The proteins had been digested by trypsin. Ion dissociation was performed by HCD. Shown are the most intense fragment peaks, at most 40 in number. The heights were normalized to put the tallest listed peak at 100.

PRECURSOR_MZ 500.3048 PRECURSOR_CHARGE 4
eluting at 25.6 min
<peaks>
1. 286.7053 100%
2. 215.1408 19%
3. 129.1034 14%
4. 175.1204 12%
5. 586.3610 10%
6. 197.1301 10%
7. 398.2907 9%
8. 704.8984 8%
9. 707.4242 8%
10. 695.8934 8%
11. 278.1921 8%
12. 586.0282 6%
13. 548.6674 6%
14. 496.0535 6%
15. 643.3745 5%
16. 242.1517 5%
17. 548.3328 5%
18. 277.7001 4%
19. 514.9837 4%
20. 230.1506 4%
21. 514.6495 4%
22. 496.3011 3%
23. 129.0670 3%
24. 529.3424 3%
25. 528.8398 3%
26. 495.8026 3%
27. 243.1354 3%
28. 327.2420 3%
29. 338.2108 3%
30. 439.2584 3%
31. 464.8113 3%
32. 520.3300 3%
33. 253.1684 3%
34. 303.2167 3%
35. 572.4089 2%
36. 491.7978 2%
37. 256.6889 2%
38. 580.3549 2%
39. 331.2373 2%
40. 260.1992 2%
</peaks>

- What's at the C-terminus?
  Arginine, written R.

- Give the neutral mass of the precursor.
  Mass (neutral) 1997.190 Da, computed as (m/z − 1.00728) × 4.

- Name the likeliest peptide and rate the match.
  EILTKKNDQIKDLRKR
P(correct): 99%
Could also be: none close

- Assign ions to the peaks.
  175.1204 y1+, 303.2167 y2+, 572.4089 y4+, 286.7053 y4++, 464.8113 y7++, 528.8398 y8++, 643.3745 y10++, 707.4242 y11++, 514.6495 y12+++, 548.3328 y13+++, 586.0282 y14+++, 243.1354 b2+, 278.1921 y4-NH3++, 520.3300 y8-NH3++, 338.2108 b3-H2O+, 439.2584 b4-H2O+, 704.8984 b12-H2O++, 215.1408 a2+, 495.8026 parent-H2O++++, 496.0535 parent-NH3++++, 230.1506 TK internal, 242.1517 QI internal, 398.2907 LRK internal, 496.3011 parent-NH3++++ 13C, 514.9837 y12+++ 13C, 529.3424 y8++ 13C, 548.6674 y13+++ 13C, 586.3610 y14+++ 13C